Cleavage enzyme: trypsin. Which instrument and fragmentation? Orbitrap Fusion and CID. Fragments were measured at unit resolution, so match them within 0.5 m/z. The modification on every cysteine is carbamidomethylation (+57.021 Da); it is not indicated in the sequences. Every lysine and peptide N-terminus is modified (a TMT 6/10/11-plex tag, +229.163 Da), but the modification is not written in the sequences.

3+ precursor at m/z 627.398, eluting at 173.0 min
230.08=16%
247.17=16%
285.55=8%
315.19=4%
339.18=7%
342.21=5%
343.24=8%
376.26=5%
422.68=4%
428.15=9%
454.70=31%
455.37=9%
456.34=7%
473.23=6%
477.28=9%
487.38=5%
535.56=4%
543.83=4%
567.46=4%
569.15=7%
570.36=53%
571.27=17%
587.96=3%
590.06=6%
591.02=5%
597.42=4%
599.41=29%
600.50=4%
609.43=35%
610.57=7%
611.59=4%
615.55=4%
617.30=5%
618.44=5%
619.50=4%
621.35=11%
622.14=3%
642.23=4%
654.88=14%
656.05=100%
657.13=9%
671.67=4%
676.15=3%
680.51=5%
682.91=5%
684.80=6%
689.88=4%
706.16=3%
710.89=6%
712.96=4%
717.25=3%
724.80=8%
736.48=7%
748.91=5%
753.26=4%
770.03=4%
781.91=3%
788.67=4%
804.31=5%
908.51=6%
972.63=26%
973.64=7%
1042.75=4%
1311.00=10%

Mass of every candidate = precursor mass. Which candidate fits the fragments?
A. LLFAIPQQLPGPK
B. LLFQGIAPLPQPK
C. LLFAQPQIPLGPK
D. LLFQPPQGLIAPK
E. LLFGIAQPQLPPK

Answer: E
Matched fragment ions of the b and y series: 5 for A, 9 for B, 5 for C, 6 for D and 13 for E.

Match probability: 99%
Annotation:
* 285.55 = y3++
* 315.19 = a1
* 342.21 = y4++
* 343.24 = b1
* 376.26 = y1
* 454.70 = y6++
* 570.36 = y3
* 571.27 = y3 iso1
* 599.41 = b9++
* 621.35 = prec-H2O+++
* 656.05 = b10++
* 712.96 = y11++
* 908.51 = y6
* 972.63 = b7
* 973.64 = b7 iso1
* 1311.00 = b10